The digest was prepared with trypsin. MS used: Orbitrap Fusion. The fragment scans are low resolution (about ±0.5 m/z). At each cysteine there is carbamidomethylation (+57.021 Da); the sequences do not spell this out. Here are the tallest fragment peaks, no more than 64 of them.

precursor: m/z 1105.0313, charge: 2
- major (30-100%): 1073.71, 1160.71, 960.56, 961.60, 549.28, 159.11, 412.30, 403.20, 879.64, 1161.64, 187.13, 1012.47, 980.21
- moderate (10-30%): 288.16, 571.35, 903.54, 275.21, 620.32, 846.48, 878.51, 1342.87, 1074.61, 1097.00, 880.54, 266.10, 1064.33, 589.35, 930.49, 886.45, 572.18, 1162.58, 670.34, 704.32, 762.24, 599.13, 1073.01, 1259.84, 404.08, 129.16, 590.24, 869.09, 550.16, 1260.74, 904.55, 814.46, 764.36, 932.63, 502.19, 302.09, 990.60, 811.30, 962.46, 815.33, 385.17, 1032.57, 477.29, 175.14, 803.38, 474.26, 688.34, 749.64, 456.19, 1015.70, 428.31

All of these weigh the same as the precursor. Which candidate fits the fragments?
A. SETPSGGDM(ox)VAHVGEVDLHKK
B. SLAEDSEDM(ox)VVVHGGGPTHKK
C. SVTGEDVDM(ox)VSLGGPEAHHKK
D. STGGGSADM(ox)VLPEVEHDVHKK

C, namely SVTGEDVDM(ox)VSLGGPEAHHKK.

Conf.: 99%
Labelled peaks: {"129.16": "y1-H2O", "159.11": "a2", "187.13": "b2", "275.21": "y2", "288.16": "b3", "412.30": "y3", "456.19": "b5-H2O", "474.26": "b5", "549.28": "y4", "550.16": "y4 13C", "571.35": "b6-H2O", "589.35": "b6", "620.32": "y5", "670.34": "b7-H2O", "688.34": "b7", "803.38": "b8", "846.48": "y7", "886.45": "y8-NH3", "903.54": "y8", "904.55": "y8 13C", "960.56": "y9", "961.60": "y9 13C", "1012.47": "y19²⁺", "1073.71": "y10", "1074.61": "y10 13C", "1160.71": "y11", "1161.64": "y11 13C", "1259.84": "y12", "1260.74": "y12 13C"}